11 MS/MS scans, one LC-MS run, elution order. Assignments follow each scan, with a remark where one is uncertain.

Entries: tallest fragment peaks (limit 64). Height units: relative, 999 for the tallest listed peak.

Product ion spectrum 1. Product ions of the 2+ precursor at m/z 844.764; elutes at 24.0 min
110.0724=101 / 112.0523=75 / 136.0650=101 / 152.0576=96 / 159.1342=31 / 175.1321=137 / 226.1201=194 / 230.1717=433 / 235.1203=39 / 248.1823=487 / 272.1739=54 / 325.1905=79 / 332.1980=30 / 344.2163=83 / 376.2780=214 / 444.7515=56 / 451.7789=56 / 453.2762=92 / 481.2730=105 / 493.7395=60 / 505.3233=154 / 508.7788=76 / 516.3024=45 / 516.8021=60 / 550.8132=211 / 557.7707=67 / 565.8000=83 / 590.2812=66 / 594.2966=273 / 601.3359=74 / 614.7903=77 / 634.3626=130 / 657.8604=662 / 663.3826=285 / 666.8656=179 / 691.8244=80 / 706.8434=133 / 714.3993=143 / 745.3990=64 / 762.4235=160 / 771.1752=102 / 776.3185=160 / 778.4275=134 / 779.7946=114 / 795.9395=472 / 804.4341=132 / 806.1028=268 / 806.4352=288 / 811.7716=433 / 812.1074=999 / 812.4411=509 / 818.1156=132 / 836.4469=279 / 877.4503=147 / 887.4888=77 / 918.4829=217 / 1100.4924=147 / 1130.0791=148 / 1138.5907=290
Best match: no confident match
Observed mass: 1687.513 Da

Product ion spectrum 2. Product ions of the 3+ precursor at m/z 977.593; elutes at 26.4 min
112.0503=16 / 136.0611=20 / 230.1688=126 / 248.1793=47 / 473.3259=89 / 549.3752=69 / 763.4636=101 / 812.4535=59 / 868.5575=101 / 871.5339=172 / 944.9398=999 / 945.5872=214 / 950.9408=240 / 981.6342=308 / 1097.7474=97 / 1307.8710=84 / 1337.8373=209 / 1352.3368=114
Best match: (+229.16)-TNK(+229.16)S(+79.97)PEAK(+229.16)PLPGK(+229.16)LPK(+229.16), probability 85%; or something unlisted, probability 15%
Observed mass: 2929.757 Da
Interpreted peaks: 230.17 tag ion; 473.33 y2; 549.38 y6++; 763.46 b8-H3PO4++; 812.45 b8++; 871.53 b4-H3PO4; 944.94 precursor-H3PO4+++; 981.63 y12++; 1097.75 y6; 1307.87 y8

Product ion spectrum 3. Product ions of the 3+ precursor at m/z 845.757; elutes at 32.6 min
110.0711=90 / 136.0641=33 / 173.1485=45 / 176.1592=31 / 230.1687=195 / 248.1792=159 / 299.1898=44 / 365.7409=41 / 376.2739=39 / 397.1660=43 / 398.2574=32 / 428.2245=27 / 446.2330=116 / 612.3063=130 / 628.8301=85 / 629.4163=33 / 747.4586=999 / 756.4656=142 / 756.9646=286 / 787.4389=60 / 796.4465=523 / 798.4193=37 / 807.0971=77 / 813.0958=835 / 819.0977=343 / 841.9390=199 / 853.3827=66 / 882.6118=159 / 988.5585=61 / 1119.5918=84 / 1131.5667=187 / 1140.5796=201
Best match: (+229.16)-S(+79.97)VELDLNQAHMEETPK(+229.16)R, probability 90%
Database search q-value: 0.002 | Observed mass: 2534.249 Da
Interpreted peaks: 110.07 imm H; 230.17 tag ion; 365.74 y4++; 397.17 b1; 398.26 b2-H3PO4; 628.83 y8++; 629.42 y3; 813.10 precursor-H3PO4+++; 841.94 y12++; 853.38 b5; 988.56 y6; 1119.59 y7

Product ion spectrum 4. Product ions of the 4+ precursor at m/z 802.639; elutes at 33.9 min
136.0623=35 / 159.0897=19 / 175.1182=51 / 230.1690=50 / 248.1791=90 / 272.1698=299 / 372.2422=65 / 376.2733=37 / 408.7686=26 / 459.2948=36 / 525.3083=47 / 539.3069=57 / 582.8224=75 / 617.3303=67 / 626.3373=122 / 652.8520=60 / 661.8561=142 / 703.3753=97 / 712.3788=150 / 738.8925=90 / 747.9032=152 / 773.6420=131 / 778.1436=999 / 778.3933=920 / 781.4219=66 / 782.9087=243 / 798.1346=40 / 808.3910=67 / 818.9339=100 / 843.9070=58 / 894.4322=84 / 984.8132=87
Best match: (+229.16)-K(+229.16)ASATC(+57.02)SSATAAASSGLEEWTSRS(+79.97)PR, probability 50%; or (+229.16)-K(+229.16)ASATC(+57.02)SSATAAAS(+79.97)SGLEEWTSRSPR, probability 15%; or (+229.16)-K(+229.16)ASATC(+57.02)SSATAAASS(+79.97)GLEEWTSRSPR, probability 15%; or (+229.16)-K(+229.16)ASATC(+57.02)SSATAAASSGLEEWTS(+79.97)RSPR, probability 5%; or something unlisted, probability 15%
These differ only in where the modification sits.
Observed mass: 3206.527 Da
Interpreted peaks (best match): 159.09 imm W; 175.12 y1; 230.17 tag ion; 272.17 y2; 408.77 b4++; 459.29 b5++; 539.31 b6++; 582.82 b7++; 617.33 b8-H2O++; 626.34 b8++; 652.85 b9-H2O++; 661.86 b9++; 703.38 b10-H2O++; 712.38 b10++; 738.89 b11-H2O++; 747.90 b11++; 778.14 precursor-H3PO4++++; 778.39 precursor-H3PO4++++ 13C; 798.13 precursor-H2O++++; 808.39 y15-H3PO4++; 818.93 b13++; 843.91 y16-H3PO4++; 894.43 y17-H3PO4++

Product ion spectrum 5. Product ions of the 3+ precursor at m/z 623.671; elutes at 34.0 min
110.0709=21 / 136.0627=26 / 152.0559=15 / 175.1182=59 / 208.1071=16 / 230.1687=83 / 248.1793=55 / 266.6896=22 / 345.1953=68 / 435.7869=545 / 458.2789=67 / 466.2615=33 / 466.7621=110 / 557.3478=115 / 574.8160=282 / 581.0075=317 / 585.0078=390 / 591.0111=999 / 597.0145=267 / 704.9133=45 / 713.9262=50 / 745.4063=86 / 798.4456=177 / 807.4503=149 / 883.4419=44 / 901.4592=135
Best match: (+229.16)-DLVMGSS(+79.97)PQLK(+229.16)R, probability 85%; or (+229.16)-DLVMGS(+79.97)SPQLK(+229.16)R, probability 10%
These differ only in where the modification sits.
Observed mass: 1867.991 Da
Interpreted peaks (best match): 175.12 y1; 230.17 tag ion; 266.69 y2++; 345.20 b1; 435.79 y5++; 458.28 b2; 557.35 b3; 591.01 precursor-H3PO4+++; 713.93 y11-H3PO4++; 745.41 b5; 901.46 b7-H3PO4

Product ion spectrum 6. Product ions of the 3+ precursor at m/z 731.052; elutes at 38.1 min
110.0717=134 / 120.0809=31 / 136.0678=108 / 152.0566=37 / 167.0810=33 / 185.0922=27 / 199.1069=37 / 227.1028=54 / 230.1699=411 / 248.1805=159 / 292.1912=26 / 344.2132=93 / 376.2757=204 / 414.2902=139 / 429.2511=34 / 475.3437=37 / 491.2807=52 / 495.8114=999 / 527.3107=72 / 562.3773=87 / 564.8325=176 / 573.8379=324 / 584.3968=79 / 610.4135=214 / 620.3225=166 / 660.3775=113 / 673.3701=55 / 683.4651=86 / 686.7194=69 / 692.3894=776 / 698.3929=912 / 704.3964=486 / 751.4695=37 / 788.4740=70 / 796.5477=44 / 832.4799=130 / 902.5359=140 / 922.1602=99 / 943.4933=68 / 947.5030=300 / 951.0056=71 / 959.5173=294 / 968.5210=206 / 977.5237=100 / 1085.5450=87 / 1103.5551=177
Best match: (+229.16)-NFELVDSS(+79.97)PC(+57.02)K(+229.16)K(+229.16), probability 80%; or (+229.16)-NFELVDS(+79.97)SPC(+57.02)K(+229.16)K(+229.16), probability 15%
These differ only in where the modification sits.
Observed mass: 2190.134 Da
Interpreted peaks (best match): 120.08 imm F; 230.17 tag ion; 344.21 b1; 376.28 y1; 491.28 b2; 495.81 y4++; 573.84 y6-H3PO4++; 620.32 b3; 698.39 precursor-H3PO4+++; 832.48 b5; 947.50 b6; 1103.56 b8-H3PO4

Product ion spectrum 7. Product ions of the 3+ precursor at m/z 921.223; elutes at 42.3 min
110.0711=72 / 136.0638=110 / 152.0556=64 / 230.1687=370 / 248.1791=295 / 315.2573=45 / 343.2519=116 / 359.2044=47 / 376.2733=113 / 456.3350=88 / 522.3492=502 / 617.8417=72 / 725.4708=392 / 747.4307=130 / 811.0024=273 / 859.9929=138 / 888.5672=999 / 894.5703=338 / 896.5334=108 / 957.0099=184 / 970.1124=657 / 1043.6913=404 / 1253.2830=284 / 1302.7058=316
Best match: (+229.16)-IISVT(+79.97)PVK(+229.16)NIDPVK(+229.16)NK(+229.16), probability 80%; or (+229.16)-IIS(+79.97)VTPVK(+229.16)NIDPVK(+229.16)NK(+229.16), probability 10%
These differ only in where the modification sits.
Observed mass: 2760.647 Da
Interpreted peaks (best match): 230.17 tag ion; 315.26 a1; 343.25 b1; 376.27 y1; 456.34 b2; 522.35 y5++; 725.47 b5-H3PO4; 811.00 b11-H3PO4++; 859.99 b11++; 888.57 precursor-H3PO4+++; 896.53 internal PVK(+229.16)NID; 970.11 y11++; 1043.69 y5

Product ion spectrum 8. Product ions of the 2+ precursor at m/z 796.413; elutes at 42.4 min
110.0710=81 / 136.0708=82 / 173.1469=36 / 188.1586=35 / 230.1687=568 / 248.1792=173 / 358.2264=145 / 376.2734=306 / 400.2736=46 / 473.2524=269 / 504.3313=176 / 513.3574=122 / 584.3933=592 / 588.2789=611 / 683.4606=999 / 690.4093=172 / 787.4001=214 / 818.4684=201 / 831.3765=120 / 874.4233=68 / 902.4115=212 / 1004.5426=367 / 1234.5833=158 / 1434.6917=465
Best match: unassigned
Observed mass: 1590.811 Da

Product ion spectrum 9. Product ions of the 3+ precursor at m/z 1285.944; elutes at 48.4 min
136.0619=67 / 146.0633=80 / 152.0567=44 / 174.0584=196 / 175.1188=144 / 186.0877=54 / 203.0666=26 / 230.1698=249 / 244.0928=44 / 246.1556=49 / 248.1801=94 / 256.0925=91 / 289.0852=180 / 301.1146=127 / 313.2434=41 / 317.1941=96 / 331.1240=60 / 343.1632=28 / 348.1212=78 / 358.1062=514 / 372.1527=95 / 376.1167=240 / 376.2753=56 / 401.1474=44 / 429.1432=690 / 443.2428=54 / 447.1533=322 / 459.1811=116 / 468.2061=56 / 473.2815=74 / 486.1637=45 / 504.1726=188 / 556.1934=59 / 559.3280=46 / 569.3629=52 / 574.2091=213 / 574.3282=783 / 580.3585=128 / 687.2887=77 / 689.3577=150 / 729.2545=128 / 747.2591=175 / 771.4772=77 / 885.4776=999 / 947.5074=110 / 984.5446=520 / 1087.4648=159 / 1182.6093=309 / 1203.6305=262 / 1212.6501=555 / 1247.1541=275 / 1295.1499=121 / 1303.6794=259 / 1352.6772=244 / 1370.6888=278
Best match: (+42.01)-MDSAGQDINLNSPNK(+229.16)GLLSDSM(+15.99)T(+79.97)DVPVDTGVAAR, probability 35%; or (+42.01)-MDSAGQDINLNS(+79.97)PNK(+229.16)GLLSDSM(+15.99)TDVPVDTGVAAR, probability 25%; or (+42.01)-MDSAGQDINLNSPNK(+229.16)GLLS(+79.97)DSM(+15.99)TDVPVDTGVAAR, probability 15%; or (+42.01)-MDSAGQDINLNSPNK(+229.16)GLLSDS(+79.97)M(+15.99)TDVPVDTGVAAR, probability 15%
These differ only in where the modification sits.
Observed mass: 3854.810 Da
Interpreted peaks (best match): 146.06 a1; 174.06 b1; 175.12 y1; 186.09 internal GQ; 203.07 internal DS; 230.17 tag ion; 244.09 internal QD; 246.16 y2; 289.09 b2; 301.11 internal GQD; 317.19 y3; 331.12 internal DSAG; 343.16 internal DIN; 348.12 a3; 358.11 b3-H2O; 372.15 internal AGQD; 376.12 b3; 429.14 b4-H2O; 443.24 y9++; 447.15 b4; 473.28 y5; 486.16 b5-H2O; 504.17 b5; 569.36 internal PNK(+229.16); 574.33 y6; 689.36 y7; 729.25 b7-H2O; 747.26 b7; 885.48 y9; 984.54 y10; 1087.46 b10; 1182.61 y12-H3PO4

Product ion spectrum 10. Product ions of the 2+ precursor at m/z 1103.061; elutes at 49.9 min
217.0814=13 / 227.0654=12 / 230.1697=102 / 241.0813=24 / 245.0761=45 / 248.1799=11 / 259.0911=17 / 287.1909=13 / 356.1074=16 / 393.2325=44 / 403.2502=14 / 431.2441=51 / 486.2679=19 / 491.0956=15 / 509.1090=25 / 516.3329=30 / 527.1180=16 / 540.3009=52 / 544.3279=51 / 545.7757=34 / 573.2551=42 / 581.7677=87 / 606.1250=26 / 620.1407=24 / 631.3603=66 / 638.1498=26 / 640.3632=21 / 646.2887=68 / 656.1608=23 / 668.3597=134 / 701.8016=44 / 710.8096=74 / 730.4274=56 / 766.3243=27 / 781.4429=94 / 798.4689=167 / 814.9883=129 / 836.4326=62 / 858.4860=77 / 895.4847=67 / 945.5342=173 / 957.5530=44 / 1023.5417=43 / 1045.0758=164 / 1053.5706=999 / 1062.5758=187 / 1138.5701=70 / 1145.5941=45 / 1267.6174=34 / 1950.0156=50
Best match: (+229.16)-GGSISVQVNSIK(+229.16)FDS(+79.97)E, probability 99%
Observed mass: 2204.107 Da
Interpreted peaks: 217.08 y2-H3PO4; 230.17 tag ion; 287.19 b1; 403.25 a3; 431.24 b3; 516.33 a4; 544.33 b4; 631.36 b5; 730.43 b6; 814.99 b12++; 836.43 y5-H3PO4; 858.49 b7; 957.55 b8

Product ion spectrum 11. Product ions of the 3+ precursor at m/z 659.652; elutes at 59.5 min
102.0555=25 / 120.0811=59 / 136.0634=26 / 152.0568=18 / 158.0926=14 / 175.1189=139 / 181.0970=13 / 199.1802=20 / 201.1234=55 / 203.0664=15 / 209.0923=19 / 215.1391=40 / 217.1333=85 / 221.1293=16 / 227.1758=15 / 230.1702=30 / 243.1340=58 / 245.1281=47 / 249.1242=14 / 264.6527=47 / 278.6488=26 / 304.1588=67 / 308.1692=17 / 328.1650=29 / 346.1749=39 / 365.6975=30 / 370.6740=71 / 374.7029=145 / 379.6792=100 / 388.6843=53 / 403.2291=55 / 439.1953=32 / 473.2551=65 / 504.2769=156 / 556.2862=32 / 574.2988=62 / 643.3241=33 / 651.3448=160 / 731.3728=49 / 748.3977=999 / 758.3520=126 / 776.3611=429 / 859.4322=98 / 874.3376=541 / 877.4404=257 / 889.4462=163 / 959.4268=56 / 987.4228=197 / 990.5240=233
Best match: (+229.16)-SS(+79.97)STSDILEPFTVER, probability 30%; or (+229.16)-SSS(+79.97)TSDILEPFTVER, probability 30%; or (+229.16)-S(+79.97)SSTSDILEPFTVER, probability 25%; or (+229.16)-SSST(+79.97)SDILEPFTVER, probability 10%
These differ only in where the modification sits.
Observed mass: 1975.934 Da
Interpreted peaks (best match): 102.06 imm E; 120.08 imm F; 158.09 y1-NH3; 175.12 y1; 199.18 internal IL-CO; 201.12 internal TV; 203.07 internal SD; 215.14 internal LE-CO; 217.13 internal PF-CO; 221.13 internal FT-CO; 227.18 internal IL; 230.17 tag ion; 243.13 internal LE; 245.13 internal PF; 249.12 internal FT; 304.16 y2; 328.17 internal PFT-H2O; 346.17 internal PFT; 365.70 y6-H2O++; 374.70 y6++; 403.23 y3; 473.26 b3-H3PO4; 504.28 y4; 574.30 b4-H3PO4; 651.34 y5; 731.37 y6-NH3; 748.40 y6; 776.36 b6-H3PO4; 859.43 y7-H2O; 874.34 b6; 877.44 y7; 889.45 b7-H3PO4; 959.43 a7; 987.42 b7; 990.52 y8

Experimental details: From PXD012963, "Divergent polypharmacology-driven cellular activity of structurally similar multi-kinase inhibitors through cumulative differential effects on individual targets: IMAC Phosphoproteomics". Material from Homo sapiens was analysed. H1155 cells treated 3 h with 1 µM drug or DMSO; TMT 6-plex labelling, basic pH reversed-phase fractionation into 12 fractions, IMAC phosphopeptide enrichment; nano C18 LC, 120 min gradient, Q Exactive Plus data-dependent MS/MS. Conditions of this sample: strain: NCI-H1155; material: cells; health: lung cancer cell line; dose: 1 µM; time: 3 h; extract: IMAC phosphopeptide enrichment; tmt channels: DMSO vehicle, foretinib, cabozantinib (duplicates each). The sample was digested using trypsin.